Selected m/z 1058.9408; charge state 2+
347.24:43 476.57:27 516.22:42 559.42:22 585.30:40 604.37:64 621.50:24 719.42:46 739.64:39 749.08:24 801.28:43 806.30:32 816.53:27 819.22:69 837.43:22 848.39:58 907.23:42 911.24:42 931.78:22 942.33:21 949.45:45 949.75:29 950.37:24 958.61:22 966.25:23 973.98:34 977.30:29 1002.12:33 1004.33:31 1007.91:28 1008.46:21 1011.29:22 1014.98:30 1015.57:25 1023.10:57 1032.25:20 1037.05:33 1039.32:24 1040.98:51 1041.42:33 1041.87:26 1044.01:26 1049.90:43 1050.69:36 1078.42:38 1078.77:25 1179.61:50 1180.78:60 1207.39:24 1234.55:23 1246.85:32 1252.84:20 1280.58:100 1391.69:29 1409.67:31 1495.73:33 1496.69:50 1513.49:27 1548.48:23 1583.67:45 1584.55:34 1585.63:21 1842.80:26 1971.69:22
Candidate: SSETESSETTETEDKEAEK
Estimated confidence: 99%
Bonds covered: 12 of 18
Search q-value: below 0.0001
Taxon: Prymnesium parvum
Neutral mass: 2115.867 Da
Order not shown by the fragments: S2-E5, K15-E16, A17-K19
Fragment annotation: y3 = 347.24; y5 = 604.37; y6 = 719.42; y7 = 848.39; y8 = 949.45; y9 = 1078.42; y10 = 1179.61; y11 = 1280.58; y12 = 1409.67; y13 = 1496.69; y13++ = 749.08; y14 = 1583.67; y18++ = 1015.57; b8 = 837.43; b10 = 1039.32; b14 = 1513.49; y12-H2O = 1391.69; b5-H2O = 516.22; b8-H2O = 819.22; p-H2O++ = 1049.90; y14 isotope = 1584.55

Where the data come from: Derived from Prymnesium parvum. The sample: strain: 12B1; material: lyophilized cell pellet; extract: tryptic peptides (urea/SDS lysate). The protein sample was treated with trypsin for digestion. Acquisition: CID on Orbitrap Fusion. Fragment m/z values are accurate only to about 0.5.